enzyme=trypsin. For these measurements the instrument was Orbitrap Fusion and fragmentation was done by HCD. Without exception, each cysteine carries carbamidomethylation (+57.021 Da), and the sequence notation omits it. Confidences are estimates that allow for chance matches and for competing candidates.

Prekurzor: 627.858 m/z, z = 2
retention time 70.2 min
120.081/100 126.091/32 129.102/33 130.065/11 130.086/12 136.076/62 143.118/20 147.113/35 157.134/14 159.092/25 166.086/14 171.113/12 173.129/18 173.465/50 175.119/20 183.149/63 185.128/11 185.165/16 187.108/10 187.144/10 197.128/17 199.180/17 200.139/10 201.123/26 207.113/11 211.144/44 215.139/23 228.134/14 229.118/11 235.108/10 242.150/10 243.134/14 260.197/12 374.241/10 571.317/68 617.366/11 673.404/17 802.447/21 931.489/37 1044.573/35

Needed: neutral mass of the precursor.
1253.701 Da. Working: subtract the proton mass 1.00728 from the m/z, then multiply by 2.

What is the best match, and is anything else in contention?
LPLEEWINIK [99%]

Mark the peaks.
y1 = 147.113 | y2 = 260.197 | y3 = 374.241 | y5 = 673.404 | y6 = 802.447 | y7 = 931.489 | y8 = 1044.573 | y9²⁺ = 571.317 | b2 = 211.144 | y1-H2O = 129.102 | y1-NH3 = 130.086 | a2 = 183.149 | immonium W = 159.092

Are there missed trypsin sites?
Zero missed sites.

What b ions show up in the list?
b2.